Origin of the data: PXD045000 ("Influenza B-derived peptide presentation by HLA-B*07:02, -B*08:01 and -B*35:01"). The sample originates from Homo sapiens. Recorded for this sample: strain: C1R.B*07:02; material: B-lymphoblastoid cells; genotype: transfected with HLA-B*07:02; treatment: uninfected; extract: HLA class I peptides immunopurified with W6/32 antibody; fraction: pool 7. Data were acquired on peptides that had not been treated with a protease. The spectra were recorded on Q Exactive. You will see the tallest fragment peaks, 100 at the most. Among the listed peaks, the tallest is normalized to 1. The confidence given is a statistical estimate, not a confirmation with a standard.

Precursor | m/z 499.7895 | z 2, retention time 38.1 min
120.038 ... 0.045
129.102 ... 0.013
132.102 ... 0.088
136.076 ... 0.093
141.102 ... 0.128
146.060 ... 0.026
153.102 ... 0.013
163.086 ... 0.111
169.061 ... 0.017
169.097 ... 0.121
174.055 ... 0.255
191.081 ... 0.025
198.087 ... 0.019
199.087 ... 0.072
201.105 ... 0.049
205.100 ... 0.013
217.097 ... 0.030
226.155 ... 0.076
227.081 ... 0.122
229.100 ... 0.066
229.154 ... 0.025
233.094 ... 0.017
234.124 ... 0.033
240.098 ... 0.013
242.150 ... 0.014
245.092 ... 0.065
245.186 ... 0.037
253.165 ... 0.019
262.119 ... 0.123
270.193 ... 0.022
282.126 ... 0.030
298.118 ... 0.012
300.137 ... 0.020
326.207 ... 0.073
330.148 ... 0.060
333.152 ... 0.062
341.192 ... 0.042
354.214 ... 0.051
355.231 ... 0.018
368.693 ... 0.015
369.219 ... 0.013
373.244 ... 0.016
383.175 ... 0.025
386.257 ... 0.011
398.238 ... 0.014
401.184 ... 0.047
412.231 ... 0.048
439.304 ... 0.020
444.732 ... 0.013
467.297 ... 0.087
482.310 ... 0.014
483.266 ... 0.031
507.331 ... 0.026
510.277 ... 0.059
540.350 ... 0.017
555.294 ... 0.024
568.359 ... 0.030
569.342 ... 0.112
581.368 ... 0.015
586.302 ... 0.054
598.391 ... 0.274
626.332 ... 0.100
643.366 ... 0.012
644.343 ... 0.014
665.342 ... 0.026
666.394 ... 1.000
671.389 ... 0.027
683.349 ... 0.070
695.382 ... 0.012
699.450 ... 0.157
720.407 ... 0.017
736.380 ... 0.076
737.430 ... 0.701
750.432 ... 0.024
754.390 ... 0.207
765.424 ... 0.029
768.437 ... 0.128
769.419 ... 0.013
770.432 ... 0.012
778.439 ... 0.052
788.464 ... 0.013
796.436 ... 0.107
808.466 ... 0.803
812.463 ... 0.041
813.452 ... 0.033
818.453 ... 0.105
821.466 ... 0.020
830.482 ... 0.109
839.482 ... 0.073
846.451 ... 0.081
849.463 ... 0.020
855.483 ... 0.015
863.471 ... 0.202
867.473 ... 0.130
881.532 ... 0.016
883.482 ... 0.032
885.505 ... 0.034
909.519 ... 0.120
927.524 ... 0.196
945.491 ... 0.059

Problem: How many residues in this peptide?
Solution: Residue count: 9.

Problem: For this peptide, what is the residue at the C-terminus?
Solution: Leucine or isoleucine, L/I.

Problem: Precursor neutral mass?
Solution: Using (m/z − 1.00728) × 2, the mass is 997.564 Da.

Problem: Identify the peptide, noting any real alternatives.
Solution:
#1 APMTPKQIL 99%

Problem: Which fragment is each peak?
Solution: {"y1": 132.102, "a2": 141.102, "b2": 169.097, "y2": 245.186, "b3-18": 282.126, "b3": 300.137, "int PMT": 330.148, "int PKQ": 354.214, "y3-18": 355.231, "b7-18^2+": 368.693, "y3": 373.244, "b4-18": 383.175, "b4": 401.184, "int PKQI": 467.297, "int PMTPK": 555.294, "y5-17": 581.368, "y5": 598.391, "b6": 626.332, "int PMTPKQ": 683.349, "b7-18": 736.380, "b7": 754.390, "y7-18": 812.463, "y7-17": 813.452, "y7": 830.482, "a8": 839.482, "b8-18": 849.463, "b8": 867.473, "y8-18": 909.519, "y8": 927.524}

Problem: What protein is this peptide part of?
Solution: Polycomb group protein ASXL1 (ASXL1, Q8IXJ9), residues 27 to 35.